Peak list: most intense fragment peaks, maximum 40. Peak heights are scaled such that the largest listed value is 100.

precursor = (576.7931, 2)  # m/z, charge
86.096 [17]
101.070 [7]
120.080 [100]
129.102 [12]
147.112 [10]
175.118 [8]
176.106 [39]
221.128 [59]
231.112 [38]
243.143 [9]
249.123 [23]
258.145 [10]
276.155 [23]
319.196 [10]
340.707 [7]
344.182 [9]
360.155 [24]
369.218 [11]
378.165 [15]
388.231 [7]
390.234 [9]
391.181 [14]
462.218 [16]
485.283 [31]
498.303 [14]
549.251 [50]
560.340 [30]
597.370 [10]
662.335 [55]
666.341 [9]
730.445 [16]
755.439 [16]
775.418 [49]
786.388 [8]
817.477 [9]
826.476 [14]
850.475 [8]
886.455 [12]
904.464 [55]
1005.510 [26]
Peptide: FTELLSADEK
P(correct): 99%
Other possibilities: n/a
Mods: none
Formula: C51H81N11O19
Intensity explained: 69%
Cleavages seen: 9 of 9
Neutral mass: 1151.572 Da
Annotation:
mz,ion
147.112,y1
276.155,y2
391.181,y3
462.218,y4
549.251,y5
662.335,y6
775.418,y7
904.464,y8
1005.510,y9
249.123,b2
378.165,b3
129.102,y1-H2O
258.145,y2-H2O
886.455,y8-H2O
231.112,b2-H2O
360.155,b3-H2O
221.128,a2
344.182,int(TEL)
86.096,imm(L/I)
120.080,imm(F)

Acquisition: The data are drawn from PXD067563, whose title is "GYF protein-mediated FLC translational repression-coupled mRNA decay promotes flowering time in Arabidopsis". The biological source of the sample is Arabidopsis thaliana. Experimental condition: material: seedlings; time: 1 week old; genotype: wild type; treatment: GFP-Trap pull-down; extract: GFP-Trap immunoprecipitate, on-bead digest. Cleaved with trypsin. Acquired on Orbitrap Eclipse with HCD.